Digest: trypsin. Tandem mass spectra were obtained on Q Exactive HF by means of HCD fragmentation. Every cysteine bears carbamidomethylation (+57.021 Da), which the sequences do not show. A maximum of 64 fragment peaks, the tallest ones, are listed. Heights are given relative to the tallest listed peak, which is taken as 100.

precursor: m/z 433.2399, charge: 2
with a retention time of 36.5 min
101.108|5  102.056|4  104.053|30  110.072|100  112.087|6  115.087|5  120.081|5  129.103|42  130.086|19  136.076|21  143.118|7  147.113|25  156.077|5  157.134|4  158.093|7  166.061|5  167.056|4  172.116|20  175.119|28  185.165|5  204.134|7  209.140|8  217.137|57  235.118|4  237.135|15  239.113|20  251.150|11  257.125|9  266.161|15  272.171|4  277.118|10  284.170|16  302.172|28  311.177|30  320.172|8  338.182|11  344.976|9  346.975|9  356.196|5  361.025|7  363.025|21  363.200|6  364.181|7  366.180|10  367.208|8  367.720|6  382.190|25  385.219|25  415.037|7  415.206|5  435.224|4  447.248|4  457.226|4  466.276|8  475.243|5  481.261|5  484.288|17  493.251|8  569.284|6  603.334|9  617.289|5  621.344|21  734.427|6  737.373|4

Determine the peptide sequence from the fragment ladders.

For precursor m/z 433.2399 and charge 2+: neutral mass 864.465 Da.

For the y series, read from the C-terminus and start from water plus a proton (19.018):
y1 147.113: +128.095 = K
y2 284.170: +137.057 = H
y3 385.219: +101.049 = T
y4 484.288: +99.069 = V
y5 621.344: +137.056 = H
y6 734.427: +113.083 = L/I
From the final y ion to the whole peptide (MH+): 131.05 = M

In the b series, reading runs from the N-terminus and begins at a proton (1.007):
b ion 382.190: +381.183 = a gap that this step does not resolve
b ion 481.261: +99.071 = V
Beyond the last b ion, up to the whole peptide (MH+, less water): 366.20 = a gap that this step does not resolve

Result: MLHVTHK, 864.464 Da (calculated). The ladders do not distinguish L from I.

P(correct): 99%
Annotation: 110.072 = imm(H), 217.137 = a2, 129.103 = y1-H2O, 311.177 = y5++, 104.053 = imm(M), 302.172 = y5-H2O++, 147.113 = y1, 385.219 = y3, 382.190 = b3, 621.344 = y5, 239.113 = internal TH, 130.086 = y1-NH3, 484.288 = y4, 284.170 = y2, 237.135 = internal HV, 266.161 = y2-H2O, 338.182 = internal HVT, 251.150 = internal LH, 603.334 = y5-H2O, 209.140 = internal HV-CO, 466.276 = y4-H2O, 367.208 = y3-H2O, 320.172 = internal HVT-H2O, 364.181 = b3-H2O, 367.720 = y6++, 734.427 = y6, 475.243 = internal HVTH, 481.261 = b4, 101.108 = imm(K)